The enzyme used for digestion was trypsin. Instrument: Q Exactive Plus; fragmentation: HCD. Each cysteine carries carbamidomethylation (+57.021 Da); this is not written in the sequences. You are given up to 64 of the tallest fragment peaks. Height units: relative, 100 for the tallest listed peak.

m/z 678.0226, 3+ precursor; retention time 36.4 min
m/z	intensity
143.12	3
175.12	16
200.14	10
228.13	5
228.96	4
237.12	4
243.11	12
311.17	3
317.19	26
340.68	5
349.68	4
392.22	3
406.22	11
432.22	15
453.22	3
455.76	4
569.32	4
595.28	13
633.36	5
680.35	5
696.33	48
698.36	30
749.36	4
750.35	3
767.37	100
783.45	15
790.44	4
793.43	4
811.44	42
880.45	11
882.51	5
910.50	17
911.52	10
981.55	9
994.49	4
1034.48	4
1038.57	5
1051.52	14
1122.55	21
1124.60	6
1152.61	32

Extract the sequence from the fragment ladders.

Converting the precursor at m/z 678.0226 (3+) to neutral mass gives 2031.046 Da.

y ladder, starting at 19.018 for water plus a proton, read from the C-terminus:
y1 175.12: +156.10 = R
y3 317.19: +142.07 = possibly A + A
y4 432.22: +115.03 = D
y5 595.28: +163.06 = Y
y6 696.33: +101.05 = T
y7 767.37: +71.04 = A
y8 880.45: +113.08 = L/I
y9 994.49: +114.04 = N
y10 1051.52: +57.03 = G
y11 1122.55: +71.03 = A
Remaining mass between the last y ion and MH+: 909.50 = an unresolved gap

Reading from the N-terminal end, the b series starts at a proton (1.007):
b ion 698.36: +697.35 = an unresolved gap
b ion 811.44: +113.08 = L/I
b ion 910.50: +99.06 = V
b ion 981.55: +71.05 = A
b ion 1038.57: +57.02 = G
b ion 1152.61: +114.04 = N

Combined: [gap 697.35]LVAGNLATYD[gap 142.07]R. These steps give only the mass of each gap. Mass does not tell L from I, so L stands for either.

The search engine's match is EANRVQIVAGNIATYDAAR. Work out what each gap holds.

EANRVQ weighs 697.351, for the gap of 697.35.
AA weighs 142.074, for the gap of 142.07.
Whole peptide: calculated 2031.050 Da, measured 2031.046.

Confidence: confident, 99%
Annotated peaks: 175.12: y1+, 317.19: y3+, 432.22: y4+, 595.28: y5+, 696.33: y6+, 767.37: y7+, 880.45: y8+, 994.49: y9+, 1051.52: y10+, 1122.55: y11+, 698.36: b6+, 349.68: b6++, 811.44: b7+, 406.22: b7++, 910.50: b8+, 455.76: b8++, 981.55: b9+, 1038.57: b10+, 1152.61: b11+, 633.36: b12++, 749.36: y7-H2O+, 1034.48: y10-NH3+, 453.22: b4-H2O+, 680.35: b6-H2O+, 340.68: b6-H2O++, 793.43: b7-H2O+, 783.45: a7+, 882.51: a8+, 200.14: int. VQ-CO, 228.13: int. VQ, 243.11: int. AGN